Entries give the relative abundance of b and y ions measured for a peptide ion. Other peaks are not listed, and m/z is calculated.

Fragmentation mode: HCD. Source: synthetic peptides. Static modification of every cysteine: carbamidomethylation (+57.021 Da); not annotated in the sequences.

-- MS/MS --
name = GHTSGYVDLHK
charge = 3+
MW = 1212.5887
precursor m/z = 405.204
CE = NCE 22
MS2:
#1 147.113, 7 = y(1)
#2 195.088, 22 = b(2)
#3 199.132, 9 = y(3)++
#4 256.645, 11 = y(4)++
#5 284.172, 11 = y(2)
#6 296.135, 4 = b(3)
#7 302.130, 4 = b(6)++
#8 306.179, 31 = y(5)++
#9 351.664, 5 = b(7)++
#10 383.167, 1 = b(4)
#11 397.256, 17 = y(3)
#12 409.177, 1 = b(8)++
#13 416.222, 3 = y(7)++
#14 440.189, 27 = b(5)
#15 459.738, 8 = y(8)++
#16 510.261, 31 = y(9)++
#17 512.283, 100 = y(4)
#18 534.249, 6 = b(10)++
#19 603.252, 86 = b(6)
#20 611.351, 37 = y(5)
#21 702.321, 4 = b(7)
#22 774.414, 2 = y(6)
#23 817.348, 5 = b(8)
#24 831.436, 5 = y(7)
#25 918.468, 1 = y(8)
#26 930.432, 2 = b(9)

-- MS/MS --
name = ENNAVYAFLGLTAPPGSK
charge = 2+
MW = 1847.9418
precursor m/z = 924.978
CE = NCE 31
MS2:
#1 147.113, 2 = y(1)
#2 234.145, 2 = y(2)
#3 244.093, 8 = b(2)
#4 291.166, 2 = y(3)
#5 358.136, 10 = b(3)
#6 388.219, 10 = y(4)
#7 429.173, 18 = b(4)
#8 485.272, 100 = y(5)
#9 528.241, 5 = b(5)
#10 556.309, 14 = y(6)
#11 657.357, 9 = y(7)
#12 691.305, 1 = b(6)
#13 762.342, 1 = b(7)
#14 770.441, 3 = y(8)
#15 827.462, 17 = y(9)
#16 909.410, 1 = b(8)
#17 940.546, 9 = y(10)
#18 1022.494, 1 = b(9)
#19 1087.615, 12 = y(11)
#20 1158.652, 10 = y(12)
#21 1321.715, 18 = y(13)
#22 1420.783, 4 = y(14)
#23 1491.821, 1 = y(15)

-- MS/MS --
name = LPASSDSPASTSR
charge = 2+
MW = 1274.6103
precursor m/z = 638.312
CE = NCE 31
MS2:
#1 175.119, 6 = y(1)
#2 211.144, 15 = b(2)
#3 282.181, 7 = b(3)
#4 369.213, 4 = b(4)
#5 571.272, 3 = b(6)
#6 581.770, 100 = y(12)++
#7 618.321, 18 = y(6)
#8 658.304, 4 = b(7)
#9 705.353, 21 = y(7)
#10 820.380, 14 = y(8)
#11 826.394, 3 = b(9)
#12 907.412, 18 = y(9)
#13 994.444, 33 = y(10)
#14 1065.481, 32 = y(11)
#15 1162.533, 6 = y(12)

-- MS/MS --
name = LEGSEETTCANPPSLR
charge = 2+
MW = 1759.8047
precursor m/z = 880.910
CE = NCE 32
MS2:
#1 175.119, 6 = y(1)
#2 243.134, 13 = b(2)
#3 288.203, 2 = y(2)
#4 300.155, 6 = b(3)
#5 375.235, 3 = y(3)
#6 387.187, 3 = b(4)
#7 457.729, 1 = y(8)++
#8 472.288, 13 = y(4)
#9 508.253, 1 = y(9)++
#10 516.230, 2 = b(5)
#11 569.341, 100 = y(5)
#12 645.273, 2 = b(6)
#13 683.383, 18 = y(6)
#14 746.320, 2 = b(7)
#15 754.421, 15 = y(7)
#16 847.368, 1 = b(8)
#17 914.451, 23 = y(8)
#18 1007.399, 1 = b(9)
#19 1015.499, 28 = y(9)
#20 1078.436, 1 = b(10)
#21 1116.547, 28 = y(10)
#22 1192.479, 1 = b(11)
#23 1245.589, 17 = y(11)
#24 1374.632, 8 = y(12)
#25 1461.664, 3 = y(13)
#26 1518.685, 11 = y(14)
#27 1647.728, 1 = y(15)

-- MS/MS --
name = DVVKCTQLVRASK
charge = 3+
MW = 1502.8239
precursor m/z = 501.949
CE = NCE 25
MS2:
#1 147.113, 16 = y(1)
#2 215.103, 36 = b(2)
#3 280.679, 2 = y(5)++
#4 314.171, 5 = b(3)
#5 416.205, 3 = b(7)++
#6 531.790, 18 = y(9)++
#7 560.352, 12 = y(5)
#8 595.837, 41 = y(10)++
#9 602.297, 11 = b(5)
#10 635.850, 4 = b(11)++
#11 645.372, 100 = y(11)++
#12 673.436, 16 = y(6)
#13 679.366, 13 = b(12)++
#14 831.403, 7 = b(7)

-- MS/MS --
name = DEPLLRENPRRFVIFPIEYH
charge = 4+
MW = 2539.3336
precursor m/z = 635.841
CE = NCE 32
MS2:
#1 156.077, 100 = y(1)
#2 245.077, 5 = b(2)
#3 319.140, 24 = y(2)
#4 329.663, 5 = y(5)++
#5 342.130, 1 = b(3)
#6 403.198, 1 = y(6)++
#7 448.183, 3 = y(3)
#8 459.585, 1 = b(11)+++
#9 508.607, 1 = b(12)+++
#10 541.630, 5 = b(13)+++
#11 561.267, 1 = y(4)
#12 563.307, 3 = y(13)+++
#13 579.325, 7 = b(14)+++
#14 606.321, 1 = y(14)+++
#15 628.348, 12 = b(15)+++
#16 658.320, 8 = y(5)
#17 660.699, 23 = b(16)+++
#18 698.393, 17 = b(17)+++
#19 741.408, 54 = b(18)+++
#20 766.095, 5 = y(18)+++
#21 795.762, 10 = b(19)+++
#22 805.388, 2 = y(6)
#23 853.441, 2 = b(7)
#24 868.484, 2 = b(14)++
#25 942.018, 3 = b(15)++
#26 1047.086, 2 = b(17)++
#27 1111.608, 6 = b(18)++

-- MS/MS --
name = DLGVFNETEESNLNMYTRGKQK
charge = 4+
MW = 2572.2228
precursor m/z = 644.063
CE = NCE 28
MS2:
#1 147.113, 61 = y(1)
#2 229.118, 83 = b(2)
#3 286.140, 62 = b(3)
#4 385.208, 28 = b(4)
#5 440.754, 11 = y(7)++
#6 506.274, 20 = y(8)++
#7 563.295, 42 = y(9)++
#8 619.837, 31 = y(10)++
#9 676.859, 50 = y(11)++
#10 720.375, 100 = y(12)++
#11 730.348, 39 = y(18)+++
#12 775.362, 17 = b(7)
#13 782.378, 30 = y(20)+++
#14 784.896, 83 = y(13)++
#15 849.417, 96 = y(14)++
#16 899.941, 73 = y(15)++
#17 964.463, 35 = y(16)++
#18 1021.484, 38 = y(17)++

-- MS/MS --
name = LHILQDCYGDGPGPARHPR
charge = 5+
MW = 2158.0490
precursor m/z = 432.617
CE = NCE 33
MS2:
#1 175.119, 59 = y(1)
#2 251.150, 68 = b(2)
#3 272.172, 24 = y(2)
#4 283.169, 7 = y(4)++
#5 296.503, 9 = y(8)+++
#6 360.706, 9 = b(6)++
#7 364.234, 53 = b(3)
#8 367.214, 17 = y(6)++
#9 395.725, 57 = y(7)++
#10 409.231, 10 = y(3)
#11 444.252, 42 = y(8)++
#12 472.762, 100 = y(9)++
#13 477.318, 13 = b(4)
#14 530.276, 12 = y(10)++
#15 558.786, 47 = y(11)++
#16 640.318, 16 = y(12)++
#17 720.404, 15 = b(6)

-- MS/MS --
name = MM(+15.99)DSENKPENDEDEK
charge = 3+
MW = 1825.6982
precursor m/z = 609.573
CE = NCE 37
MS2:
#1 147.113, 41 = y(1)
#2 276.155, 37 = y(2)
#3 279.083, 15 = b(2)
#4 391.182, 12 = y(3)
#5 394.110, 7 = b(3)
#6 481.142, 2 = b(4)
#7 488.199, 10 = y(8)++
#8 520.225, 16 = y(4)
#9 552.246, 4 = y(9)++
#10 609.268, 2 = y(10)++
#11 635.252, 9 = y(5)
#12 673.789, 2 = y(11)++
#13 717.305, 10 = y(12)++
#14 749.295, 29 = y(6)
#15 774.818, 13 = y(13)++
#16 848.336, 6 = y(14)++
#17 878.337, 10 = y(7)
#18 975.390, 100 = y(8)
#19 1103.485, 8 = y(9)
#20 1217.528, 3 = y(10)

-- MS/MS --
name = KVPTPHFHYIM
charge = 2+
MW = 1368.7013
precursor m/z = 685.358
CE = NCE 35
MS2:
#1 150.058, 33 = y(1)
#2 228.171, 76 = b(2)
#3 263.142, 45 = y(2)
#4 325.223, 4 = b(3)
#5 424.200, 9 = y(6)++
#6 472.726, 50 = y(7)++
#7 523.250, 7 = y(8)++
#8 554.290, 16 = b(9)++
#9 563.265, 64 = y(4)
#10 571.776, 36 = y(9)++
#11 621.310, 29 = y(10)++
#12 710.333, 24 = y(5)
#13 807.451, 8 = b(7)
#14 847.392, 20 = y(6)
#15 944.445, 100 = y(7)
#16 1045.492, 12 = y(8)
#17 1107.573, 4 = b(9)
#18 1142.545, 70 = y(9)
#19 1241.614, 7 = y(10)

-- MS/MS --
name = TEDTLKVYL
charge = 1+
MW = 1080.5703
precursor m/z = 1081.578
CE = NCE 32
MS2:
#1 231.098, 20 = b(2)
#2 295.165, 7 = y(2)
#3 346.124, 33 = b(3)
#4 394.234, 1 = y(3)
#5 447.172, 74 = b(4)
#6 522.329, 28 = y(4)
#7 560.256, 42 = b(5)
#8 635.413, 3 = y(5)
#9 688.351, 15 = b(6)
#10 736.460, 2 = y(6)
#11 787.420, 100 = b(7)
#12 950.483, 20 = b(8)

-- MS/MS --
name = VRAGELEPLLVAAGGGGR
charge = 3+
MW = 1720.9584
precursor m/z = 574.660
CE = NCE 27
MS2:
#1 175.119, 8 = y(1)
#2 237.625, 2 = y(6)++
#3 273.143, 2 = y(7)++
#4 289.162, 3 = y(3)
#5 322.677, 6 = y(8)++
#6 346.183, 18 = y(4)
#7 378.206, 3 = b(7)++
#8 403.205, 77 = y(5)
#9 426.732, 33 = b(8)++
#10 474.242, 74 = y(6)
#11 483.274, 22 = b(9)++
#12 484.288, 19 = y(11)++
#13 513.278, 4 = b(5)
#14 539.816, 56 = b(10)++
#15 545.279, 100 = y(7)
#16 589.351, 42 = b(11)++
#17 624.869, 22 = b(12)++
#18 626.362, 8 = b(6)
#19 644.347, 58 = y(8)
#20 660.388, 4 = b(13)++
#21 688.898, 2 = b(14)++
#22 755.405, 56 = b(7)
#23 757.432, 23 = y(9)
#24 870.516, 4 = y(10)
#25 965.541, 51 = b(9)
#26 967.568, 7 = y(11)
#27 1078.625, 36 = b(10)
#28 1177.694, 3 = b(11)
#29 1248.731, 2 = b(12)

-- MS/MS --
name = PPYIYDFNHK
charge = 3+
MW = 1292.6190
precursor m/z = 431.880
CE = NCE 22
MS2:
#1 147.113, 33 = y(1)
#2 273.145, 57 = y(4)++
#3 330.659, 6 = y(5)++
#4 358.176, 7 = b(3)
#5 398.215, 18 = y(3)
#6 412.190, 12 = y(6)++
#7 468.732, 5 = y(7)++
#8 471.260, 58 = b(4)
#9 545.283, 26 = y(4)
#10 598.790, 100 = y(9)++
#11 634.324, 18 = b(5)
#12 660.310, 32 = y(5)
#13 749.350, 36 = b(6)
#14 823.373, 15 = y(6)
#15 936.457, 10 = y(7)

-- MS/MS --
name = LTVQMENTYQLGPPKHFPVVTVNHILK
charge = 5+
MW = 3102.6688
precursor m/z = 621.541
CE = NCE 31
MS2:
#1 147.113, 29 = y(1)
#2 187.144, 58 = y(3)++
#3 215.139, 59 = b(2)
#4 260.197, 29 = y(2)
#5 314.207, 4 = b(3)
#6 373.281, 5 = y(3)
#7 373.901, 14 = y(10)+++
#8 412.753, 17 = y(7)++
#9 442.266, 34 = b(4)
#10 462.287, 15 = y(8)++
#11 510.340, 5 = y(4)
#12 560.348, 80 = y(10)++
#13 573.307, 24 = b(5)
#14 576.010, 25 = y(15)+++
#15 595.017, 35 = y(16)+++
#16 624.383, 37 = y(5)
#17 632.712, 34 = y(17)+++
#18 633.882, 8 = y(11)++
#19 675.398, 17 = y(18)+++
#20 702.349, 12 = b(6)
#21 723.451, 20 = y(6)
#22 814.985, 28 = y(14)++
#23 816.392, 17 = b(7)
#24 824.499, 100 = y(7)
#25 863.512, 39 = y(15)++
#26 892.023, 53 = y(16)++
#27 917.440, 38 = b(8)
#28 919.467, 20 = b(16)++
#29 923.567, 85 = y(8)
#30 948.565, 23 = y(17)++
#31 1022.636, 18 = y(9)
#32 1119.688, 65 = y(10)
#33 1266.757, 6 = y(11)